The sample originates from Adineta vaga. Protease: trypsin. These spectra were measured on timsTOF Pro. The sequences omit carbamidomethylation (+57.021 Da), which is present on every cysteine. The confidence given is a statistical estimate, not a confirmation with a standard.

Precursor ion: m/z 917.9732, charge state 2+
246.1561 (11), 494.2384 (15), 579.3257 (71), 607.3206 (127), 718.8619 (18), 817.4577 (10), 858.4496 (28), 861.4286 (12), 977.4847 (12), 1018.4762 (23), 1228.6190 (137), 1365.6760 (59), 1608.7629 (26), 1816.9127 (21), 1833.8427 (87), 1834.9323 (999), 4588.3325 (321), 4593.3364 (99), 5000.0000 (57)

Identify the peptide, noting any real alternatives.
#1 ILGDAHPICPVMLGDAR (prob. 99%)

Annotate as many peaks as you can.
1834.9323 = prec+, 1228.6190 = y11+, 607.3206 = b6+, 579.3257 = a6+, 1365.6760 = y12+, 858.4496 = y8+, 1608.7629 = y15+, 1018.4762 = y9+, 718.8619 = y13++, 977.4847 = b9+, 861.4286 = y16++, 246.1561 = y2+, 817.4577 = b8+